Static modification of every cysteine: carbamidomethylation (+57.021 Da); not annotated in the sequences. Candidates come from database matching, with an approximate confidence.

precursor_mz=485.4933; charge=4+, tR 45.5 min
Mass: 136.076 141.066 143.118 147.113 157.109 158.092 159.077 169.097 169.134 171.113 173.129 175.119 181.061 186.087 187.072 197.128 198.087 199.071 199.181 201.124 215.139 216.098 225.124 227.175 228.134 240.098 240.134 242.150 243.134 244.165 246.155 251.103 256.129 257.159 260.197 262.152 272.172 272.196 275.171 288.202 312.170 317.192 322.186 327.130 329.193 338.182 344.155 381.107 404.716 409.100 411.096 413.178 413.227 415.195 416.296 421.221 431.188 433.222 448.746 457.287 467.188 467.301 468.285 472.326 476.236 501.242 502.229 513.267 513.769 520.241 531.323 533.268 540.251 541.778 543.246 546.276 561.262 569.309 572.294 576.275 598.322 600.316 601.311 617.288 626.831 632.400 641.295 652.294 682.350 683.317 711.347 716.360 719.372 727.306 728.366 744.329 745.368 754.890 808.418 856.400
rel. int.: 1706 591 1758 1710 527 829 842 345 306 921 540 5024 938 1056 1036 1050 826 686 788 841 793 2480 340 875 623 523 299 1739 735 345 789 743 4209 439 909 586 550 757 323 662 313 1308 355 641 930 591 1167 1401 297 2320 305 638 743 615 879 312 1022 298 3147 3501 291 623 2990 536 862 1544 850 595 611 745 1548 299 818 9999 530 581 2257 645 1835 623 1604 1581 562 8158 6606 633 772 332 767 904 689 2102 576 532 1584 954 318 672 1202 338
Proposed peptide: SQQSAGQGLGEAPRPHYR
Reliability: firm
PTMs: none
Theoretical neutral mass: 1937.9456 Da
Precursor mass error: -0.8 ppm
Intensity explained: 40%
Backbone bonds with an ion: 13 of 17
Protein match: Breakpoint cluster region protein (Bcr, Q6PAJ1)
Residues: 216-233
Fragment annotation:
| m/z | ion |
|---|---|
| 175.119 | y1 |
| 338.182 | y2 |
| 572.294 | y4 |
| 413.227 | y6^2 |
| 448.746 | y7^2 |
| 513.267 | y8^2 |
| 541.778 | y9^2 |
| 598.322 | y10^2 |
| 626.831 | y11^2 |
| 719.372 | y13^2 |
| 754.890 | y14^2 |
| 216.098 | b2 |
| 344.155 | b3 |
| 431.188 | b4 |
| 502.229 | b5 |
| 744.329 | b8 |
| 157.109 | y1-18 |
| 158.092 | y1-17 |
| 808.418 | y6-17 |
| 404.716 | y6-17^2 |
| 533.268 | y9-17^2 |
| 682.350 | y12-17^2 |
| 198.087 | b2-18 |
| 199.071 | b2-17 |
| 327.130 | b3-17 |
| 413.178 | b4-18 |
| 727.306 | b8-17 |
| 228.134 | GLG internal |
| 415.195 | QQSA internal |
| 136.076 | imm. Y |
| 513.769 | y8^2 iso1 |

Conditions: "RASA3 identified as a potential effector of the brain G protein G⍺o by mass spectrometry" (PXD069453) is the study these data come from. Source species: Mus musculus. Conditions of this sample: material: whole brain lysate immunoprecipitate; treatment: control IgG IP; extract: gel plug in-gel tryptic digest. The digestion used trypsin. The measurements were made on Q Exactive Plus.